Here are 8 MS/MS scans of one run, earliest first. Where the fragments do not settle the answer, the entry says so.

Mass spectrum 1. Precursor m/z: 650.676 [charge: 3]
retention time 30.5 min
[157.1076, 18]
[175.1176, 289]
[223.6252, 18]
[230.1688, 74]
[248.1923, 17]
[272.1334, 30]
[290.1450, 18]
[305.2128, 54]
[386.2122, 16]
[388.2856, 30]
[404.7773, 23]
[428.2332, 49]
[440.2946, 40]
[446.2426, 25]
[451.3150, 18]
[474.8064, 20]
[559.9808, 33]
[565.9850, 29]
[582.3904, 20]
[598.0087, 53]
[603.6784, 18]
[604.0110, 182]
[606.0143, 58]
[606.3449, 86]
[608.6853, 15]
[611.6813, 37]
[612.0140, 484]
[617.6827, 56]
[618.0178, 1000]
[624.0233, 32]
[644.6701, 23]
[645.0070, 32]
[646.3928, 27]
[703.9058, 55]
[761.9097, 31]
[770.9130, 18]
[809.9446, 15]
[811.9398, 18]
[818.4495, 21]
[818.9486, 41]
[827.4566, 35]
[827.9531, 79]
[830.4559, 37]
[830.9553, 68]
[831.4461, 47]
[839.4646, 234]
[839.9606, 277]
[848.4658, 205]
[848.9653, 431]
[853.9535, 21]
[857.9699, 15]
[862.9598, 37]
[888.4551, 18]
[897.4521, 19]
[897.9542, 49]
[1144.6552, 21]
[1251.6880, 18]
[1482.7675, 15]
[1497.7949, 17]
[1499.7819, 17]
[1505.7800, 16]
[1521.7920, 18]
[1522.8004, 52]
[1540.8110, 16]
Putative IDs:
1. [TMTpro]-K[TMTpro]AAS[Phospho]LTEDRDR [fairly high, 95%]
2. [TMTpro]-K[TMTpro]AASLT[Phospho]EDRDR [very low, 5%]
Formula: C66[13C]14H139N20[15N]4O29P | Theoretical neutral mass: 1949.0229 Da | Bond coverage: 5 of 10
Assignments, assuming the first: 157.1076 (y1-18), 175.1176 (y1), 223.6252 (y3^2), 272.1334 (y2-18), 290.1450 (y2), 305.2128 (tag ion), 404.7773 (b2^2), 428.2332 (y3-18), 440.2946 (b3^2), 446.2426 (y3), 474.8064 (b4-98^2), 618.0178 (p-98^3), 644.6701 (p-18^3), 645.0070 (p-17^3), 646.3928 (b7-98^2), 703.9058 (b8-98^2), 839.4646 (b10-98^2), 839.9606 (b10-98^2 iso1), 888.4551 (b10^2)

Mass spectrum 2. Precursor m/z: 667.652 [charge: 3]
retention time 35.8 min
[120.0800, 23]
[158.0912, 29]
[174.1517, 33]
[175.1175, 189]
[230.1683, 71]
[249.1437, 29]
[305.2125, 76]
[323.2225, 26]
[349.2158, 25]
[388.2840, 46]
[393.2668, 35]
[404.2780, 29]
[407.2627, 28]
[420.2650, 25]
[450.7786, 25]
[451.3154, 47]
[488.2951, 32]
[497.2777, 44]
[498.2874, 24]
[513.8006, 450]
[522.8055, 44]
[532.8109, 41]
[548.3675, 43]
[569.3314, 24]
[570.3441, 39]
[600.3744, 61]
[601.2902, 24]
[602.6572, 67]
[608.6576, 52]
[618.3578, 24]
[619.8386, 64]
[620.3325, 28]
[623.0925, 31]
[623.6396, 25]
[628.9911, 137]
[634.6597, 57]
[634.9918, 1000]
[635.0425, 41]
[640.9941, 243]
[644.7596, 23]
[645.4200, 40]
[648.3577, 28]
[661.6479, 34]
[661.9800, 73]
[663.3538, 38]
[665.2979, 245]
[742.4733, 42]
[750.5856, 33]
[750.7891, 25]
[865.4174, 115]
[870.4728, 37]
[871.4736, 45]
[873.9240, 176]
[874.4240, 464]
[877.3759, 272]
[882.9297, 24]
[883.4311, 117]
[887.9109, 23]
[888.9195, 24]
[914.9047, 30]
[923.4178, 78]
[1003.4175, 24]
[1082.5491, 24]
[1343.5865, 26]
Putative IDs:
1. [TMTpro]-VRGPVSGS[Phospho]PDSMNASR [high, 98%]
Formula: C72[13C]7H135N24[15N]2O30PS | Theoretical neutral mass: 1999.9471 Da | Bond coverage: 6 of 15
Assignments: 158.0912 (y1-17), 175.1175 (y1), 305.2125 (tag ion), 349.2158 (b4-17^2), 404.2780 (b1), 407.2627 (b5^2), 450.7786 (b6^2), 513.8006 (b8-98^2), 600.3744 (b3-17), 619.8386 (b10-98^2), 634.9918 (p-98^3), 661.6479 (p-18^3), 661.9800 (p-17^3), 663.3538 (b11-98^2), 665.2979 (y6), 877.3759 (y8), 1003.4175 (y10-98), 1343.5865 (y14-98)

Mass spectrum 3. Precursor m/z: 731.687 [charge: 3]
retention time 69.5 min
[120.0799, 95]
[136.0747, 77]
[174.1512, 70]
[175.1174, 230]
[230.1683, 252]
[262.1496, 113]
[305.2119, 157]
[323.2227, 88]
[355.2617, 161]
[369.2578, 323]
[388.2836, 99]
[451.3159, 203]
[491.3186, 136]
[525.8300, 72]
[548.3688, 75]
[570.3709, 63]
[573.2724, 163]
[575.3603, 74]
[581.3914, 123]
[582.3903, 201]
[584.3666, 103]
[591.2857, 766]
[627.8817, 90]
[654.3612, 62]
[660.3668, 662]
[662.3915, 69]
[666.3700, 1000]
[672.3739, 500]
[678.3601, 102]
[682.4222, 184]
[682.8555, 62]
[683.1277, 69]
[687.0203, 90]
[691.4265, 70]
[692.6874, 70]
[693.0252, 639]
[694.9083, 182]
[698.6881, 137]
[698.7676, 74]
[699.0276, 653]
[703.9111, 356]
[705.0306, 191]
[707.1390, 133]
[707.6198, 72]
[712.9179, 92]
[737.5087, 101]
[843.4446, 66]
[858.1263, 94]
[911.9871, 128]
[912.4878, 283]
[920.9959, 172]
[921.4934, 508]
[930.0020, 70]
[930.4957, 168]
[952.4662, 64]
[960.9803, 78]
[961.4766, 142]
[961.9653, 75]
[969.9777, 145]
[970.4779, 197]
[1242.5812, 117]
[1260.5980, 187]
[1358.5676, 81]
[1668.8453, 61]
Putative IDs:
1. [TMTpro]-K[TMTpro]PFSVSS[Phospho]T[Phospho]PTMSR [low, 50%]
2. [TMTpro]-K[TMTpro]PFS[Phospho]VSST[Phospho]PTMSR [very low, 35%]
3. [TMTpro]-K[TMTpro]PFSVS[Phospho]ST[Phospho]PTMSR [very low, 5%]
Species: Homo sapiens
Assignments, assuming the first: 120.0799 (Imm-F), 175.1174 (y1), 262.1496 (y2), 305.2119 (tag ion), 369.2578 (b1^2), 491.3186 (b3^2), 525.8300 (b4-18^2), 573.2724 (y5-18), 575.3603 (b5-18^2), 584.3666 (b5^2), 591.2857 (y5), 627.8817 (b6^2), 662.3915 (b7-98^2), 699.0276 (p-98^3), 737.5087 (b1), 960.9803 (b12-98^2), 961.4766 (b12-98^2 iso1), 1358.5676 (y12-98)

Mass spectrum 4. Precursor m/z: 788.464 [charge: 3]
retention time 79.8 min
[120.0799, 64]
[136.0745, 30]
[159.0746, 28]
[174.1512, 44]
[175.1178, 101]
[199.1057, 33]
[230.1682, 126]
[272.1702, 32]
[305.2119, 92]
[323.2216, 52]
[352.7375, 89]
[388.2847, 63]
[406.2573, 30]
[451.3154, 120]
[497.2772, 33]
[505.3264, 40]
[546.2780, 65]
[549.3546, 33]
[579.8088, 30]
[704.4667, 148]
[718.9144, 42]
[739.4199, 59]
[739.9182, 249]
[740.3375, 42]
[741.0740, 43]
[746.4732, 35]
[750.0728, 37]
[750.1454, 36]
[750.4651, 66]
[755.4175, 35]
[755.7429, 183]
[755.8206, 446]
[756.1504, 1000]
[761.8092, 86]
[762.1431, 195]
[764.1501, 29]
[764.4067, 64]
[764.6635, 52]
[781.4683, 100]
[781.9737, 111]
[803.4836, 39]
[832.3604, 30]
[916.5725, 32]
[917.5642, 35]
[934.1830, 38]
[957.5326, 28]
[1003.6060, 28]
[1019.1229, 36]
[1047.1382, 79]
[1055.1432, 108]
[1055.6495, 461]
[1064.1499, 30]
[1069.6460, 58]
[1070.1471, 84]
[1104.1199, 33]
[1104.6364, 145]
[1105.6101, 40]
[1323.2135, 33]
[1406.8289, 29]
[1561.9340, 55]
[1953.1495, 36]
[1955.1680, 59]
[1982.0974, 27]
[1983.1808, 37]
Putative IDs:
1. [TMTpro]-TVANLLSGK[TMTpro]S[Phospho]PRK[TMTpro] [high, 98%]
Formula: C83[13C]21H183N22[15N]6O30P | Theoretical neutral mass: 2362.3919 Da | Bond coverage: 7 of 12 | Species: Homo sapiens
Assignments: 305.2119 (tag ion), 352.7375 (y3^2), 406.2573 (b1), 451.3154 (y1), 505.3264 (b2), 704.4667 (y3), 781.4683 (b10-98^2), 781.9737 (b10-98^2 iso1), 803.4836 (b5), 916.5725 (b6), 1003.6060 (b7), 1561.9340 (b10-98)

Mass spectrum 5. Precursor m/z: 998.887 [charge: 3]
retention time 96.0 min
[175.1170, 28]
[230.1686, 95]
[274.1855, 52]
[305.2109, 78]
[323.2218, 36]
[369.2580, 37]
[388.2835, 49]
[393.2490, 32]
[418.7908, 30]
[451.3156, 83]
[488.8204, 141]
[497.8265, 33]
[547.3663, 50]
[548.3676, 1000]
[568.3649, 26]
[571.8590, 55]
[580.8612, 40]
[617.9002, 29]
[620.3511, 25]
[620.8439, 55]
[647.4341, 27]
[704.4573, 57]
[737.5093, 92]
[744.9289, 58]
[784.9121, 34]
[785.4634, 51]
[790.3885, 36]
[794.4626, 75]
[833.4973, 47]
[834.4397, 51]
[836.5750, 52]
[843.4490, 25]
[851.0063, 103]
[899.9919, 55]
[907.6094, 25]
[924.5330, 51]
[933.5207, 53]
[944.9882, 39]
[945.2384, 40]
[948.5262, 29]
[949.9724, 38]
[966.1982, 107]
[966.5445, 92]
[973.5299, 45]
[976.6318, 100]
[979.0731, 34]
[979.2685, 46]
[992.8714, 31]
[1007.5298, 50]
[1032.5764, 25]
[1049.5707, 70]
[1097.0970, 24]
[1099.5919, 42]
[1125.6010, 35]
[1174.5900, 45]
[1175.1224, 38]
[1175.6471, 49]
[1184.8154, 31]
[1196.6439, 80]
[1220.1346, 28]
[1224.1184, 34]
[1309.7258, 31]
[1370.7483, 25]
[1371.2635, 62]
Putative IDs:
1. [TMTpro]-K[TMTpro]VAS[Phospho]PSPSGSVLFTDEGVPK[TMTpro] [fairly high, 85%]
Formula: C113[13C]21H220N25[15N]6O42P | Theoretical neutral mass: 2993.6296 Da | Bond coverage: 12 of 19 | Species: Homo sapiens
Assignments: 305.2109 (tag ion), 369.2580 (b1^2), 418.7908 (b2^2), 451.3156 (y1), 488.8204 (b4-98^2), 548.3676 (y2), 580.8612 (b6-98^2), 620.8439 (b6-18^2), 647.4341 (y3), 704.4573 (y4), 737.5093 (b1), 744.9289 (b10-98^2), 784.9121 (b10-18^2), 794.4626 (b11-98^2), 833.4973 (y5), 834.4397 (b11-18^2), 836.5750 (b2), 843.4490 (b11^2), 851.0063 (b12-98^2), 899.9919 (b12^2), 907.6094 (b3), 924.5330 (b13-98^2), 948.5262 (y6), 973.5299 (b13^2), 976.6318 (b4-98), 992.8714 (p-18^3), 1032.5764 (b15-98^2), 1049.5707 (y7), 1097.0970 (b16-98^2), 1125.6010 (b17-98^2), 1174.5900 (b17^2), 1175.1224 (b18-98^2), 1196.6439 (y8), 1224.1184 (b18^2), 1309.7258 (y9)

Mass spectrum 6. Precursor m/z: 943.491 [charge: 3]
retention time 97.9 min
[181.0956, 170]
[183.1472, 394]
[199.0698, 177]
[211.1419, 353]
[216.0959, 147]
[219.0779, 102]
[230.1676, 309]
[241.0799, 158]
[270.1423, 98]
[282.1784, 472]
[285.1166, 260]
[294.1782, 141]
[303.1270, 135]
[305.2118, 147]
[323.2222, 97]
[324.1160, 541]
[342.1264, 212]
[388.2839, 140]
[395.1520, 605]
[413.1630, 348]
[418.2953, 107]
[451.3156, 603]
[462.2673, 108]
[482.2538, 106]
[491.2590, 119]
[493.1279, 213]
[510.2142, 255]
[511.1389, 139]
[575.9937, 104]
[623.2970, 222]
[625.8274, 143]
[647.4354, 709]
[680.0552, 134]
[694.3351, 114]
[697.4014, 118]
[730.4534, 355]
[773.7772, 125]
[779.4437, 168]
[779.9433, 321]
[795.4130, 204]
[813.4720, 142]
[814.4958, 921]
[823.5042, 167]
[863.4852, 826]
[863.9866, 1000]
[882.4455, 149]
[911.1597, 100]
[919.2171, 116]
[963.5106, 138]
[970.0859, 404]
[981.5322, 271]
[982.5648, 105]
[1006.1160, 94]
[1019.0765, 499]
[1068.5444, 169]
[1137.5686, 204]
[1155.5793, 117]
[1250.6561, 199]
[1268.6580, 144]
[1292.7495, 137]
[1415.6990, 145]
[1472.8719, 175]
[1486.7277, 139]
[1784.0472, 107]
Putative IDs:
1. [Acetyl]-S[Phospho]ETAPLAPTIPAPAEK[TMTpro]T[Phospho]PVK[TMTpro] [medium, 75%]
2. [Acetyl]-SET[Phospho]APLAPTIPAPAEK[TMTpro]T[Phospho]PVK[TMTpro] [very low, 25%]
Species: Homo sapiens
Assignments, assuming the first: 241.0799 (b2-98), 270.1423 (internal-TAP), 282.1784 (internal-APL), 305.2118 (tag ion), 342.1264 (b3-98), 413.1630 (b4-98), 451.3156 (y1), 493.1279 (b4-18), 510.2142 (b5-98), 511.1389 (b4), 623.2970 (b6-98), 647.4354 (y3), 694.3351 (b7-98), 730.4534 (y8-98^2), 779.4437 (y8^2), 814.4958 (y10-98^2), 863.4852 (y10^2), 863.9866 (y10^2 iso1), 970.0859 (y13-98^2), 1019.0765 (y13^2)

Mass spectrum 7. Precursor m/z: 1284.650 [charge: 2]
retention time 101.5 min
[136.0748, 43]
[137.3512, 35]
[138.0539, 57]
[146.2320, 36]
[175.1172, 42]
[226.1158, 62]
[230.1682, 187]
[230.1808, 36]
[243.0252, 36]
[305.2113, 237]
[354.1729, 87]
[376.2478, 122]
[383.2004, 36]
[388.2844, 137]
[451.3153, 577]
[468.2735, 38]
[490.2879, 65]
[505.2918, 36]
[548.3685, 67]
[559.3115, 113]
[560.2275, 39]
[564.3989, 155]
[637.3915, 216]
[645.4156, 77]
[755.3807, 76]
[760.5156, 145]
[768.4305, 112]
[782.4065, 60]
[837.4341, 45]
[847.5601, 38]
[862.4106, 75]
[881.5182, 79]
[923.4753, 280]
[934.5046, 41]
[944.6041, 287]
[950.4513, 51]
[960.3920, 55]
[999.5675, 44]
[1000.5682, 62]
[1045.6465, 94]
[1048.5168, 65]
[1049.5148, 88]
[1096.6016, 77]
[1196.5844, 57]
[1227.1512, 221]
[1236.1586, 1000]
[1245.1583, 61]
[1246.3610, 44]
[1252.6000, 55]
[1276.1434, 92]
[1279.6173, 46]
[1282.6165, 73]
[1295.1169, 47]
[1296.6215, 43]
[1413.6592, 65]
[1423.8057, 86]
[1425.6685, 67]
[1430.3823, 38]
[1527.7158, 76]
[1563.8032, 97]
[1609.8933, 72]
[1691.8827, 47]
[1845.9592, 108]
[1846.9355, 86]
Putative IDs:
1. [TMTpro]-ANS[Phospho]TSDSVFTETPSPVLK[TMTpro] [medium, 80%]
2. [TMTpro]-ANSTS[Phospho]DSVFTETPSPVLK[TMTpro] [very low, 10%]
3. [TMTpro]-ANST[Phospho]SDSVFTETPSPVLK[TMTpro] [very low, 5%]
Species: Homo sapiens
Assignments, assuming the first: 305.2113 (tag ion), 376.2478 (b1), 451.3153 (y1), 490.2879 (b2), 559.3115 (b3-98), 564.3989 (y2), 760.5156 (y4), 847.5601 (y5), 862.4106 (b6-98), 944.6041 (y6), 960.3920 (b6), 1045.6465 (y7), 1048.5168 (b8-98), 1276.1434 (p-17^2), 1296.6215 (b10-98), 1425.6685 (b11-98)

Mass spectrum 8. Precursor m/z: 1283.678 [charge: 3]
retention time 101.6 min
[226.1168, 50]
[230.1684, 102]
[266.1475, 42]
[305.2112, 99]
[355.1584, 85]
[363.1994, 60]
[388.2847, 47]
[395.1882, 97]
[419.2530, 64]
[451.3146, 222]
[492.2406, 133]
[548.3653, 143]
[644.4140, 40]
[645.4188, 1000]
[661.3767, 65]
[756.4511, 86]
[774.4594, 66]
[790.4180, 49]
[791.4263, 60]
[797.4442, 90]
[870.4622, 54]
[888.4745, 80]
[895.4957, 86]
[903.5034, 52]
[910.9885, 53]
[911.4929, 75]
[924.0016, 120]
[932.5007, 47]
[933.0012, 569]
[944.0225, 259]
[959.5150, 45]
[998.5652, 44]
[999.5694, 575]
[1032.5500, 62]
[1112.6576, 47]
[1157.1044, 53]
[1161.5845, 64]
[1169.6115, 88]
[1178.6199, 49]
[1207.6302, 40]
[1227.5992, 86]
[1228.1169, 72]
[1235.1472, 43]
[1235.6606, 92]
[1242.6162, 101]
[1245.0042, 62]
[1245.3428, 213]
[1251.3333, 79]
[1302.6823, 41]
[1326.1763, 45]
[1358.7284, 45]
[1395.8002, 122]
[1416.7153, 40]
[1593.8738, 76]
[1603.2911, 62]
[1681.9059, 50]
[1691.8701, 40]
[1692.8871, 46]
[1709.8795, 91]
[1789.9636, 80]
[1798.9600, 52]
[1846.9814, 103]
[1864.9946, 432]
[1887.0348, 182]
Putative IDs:
1. [TMTpro]-NLEELEEK[TMTpro]STT[Phospho]PPPAEPVSLPQEPPK[TMTpro] [low, 45%]
2. [TMTpro]-NLEELEEK[TMTpro]S[Phospho]TTPPPAEPVSLPQEPPK[TMTpro] [very low, 35%]
3. [TMTpro]-NLEELEEK[TMTpro]ST[Phospho]TPPPAEPVSLPQEPPK[TMTpro] [very low, 15%]
Species: Homo sapiens
Assignments, assuming the first: 226.1168 (internal-PQ), 266.1475 (internal-PPA), 305.2112 (tag ion), 355.1584 (internal-PQE), 363.1994 (internal-PPPA), 395.1882 (internal-PPAE), 419.2530 (b1), 451.3146 (y1), 492.2406 (internal-PPPAE), 548.3653 (y2), 645.4188 (y3), 661.3767 (b3), 756.4511 (y4-18), 774.4594 (y4), 790.4180 (b4), 797.4442 (b8^2), 895.4957 (y14^2), 903.5034 (b5), 933.0012 (b11-98^2), 944.0225 (y15^2), 999.5694 (y6), 1032.5500 (b6), 1112.6576 (y7), 1161.5845 (b7), 1178.6199 (b16-98^2), 1227.5992 (b16^2), 1395.8002 (y10), 1416.7153 (b20-18^2), 1593.8738 (b8), 1864.9946 (b11-98), 1887.0348 (y15)

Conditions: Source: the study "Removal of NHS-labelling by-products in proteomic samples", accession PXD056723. Species in the dataset: Homo sapiens and Bos taurus. The study develops a post-labelling treatment to reverse over-labelling of serine, threonine and tyrosine residues by NHS-ester isobaric (TMT) reagents, aiming to improve identification and quantitation. A BSA/casein digest was treated with methanol, ammonium hydroxide, hydroxylamine or methylamine, and TMTpro-labelled Expi293 human cell peptides were quenched with Tris, hydroxylamine or methylamine, then pooled and phospho-enriched to test compatibility with phosphopeptides. enzyme=trypsin. Mass spectrometer Orbitrap Ascend, fragmentation HCD.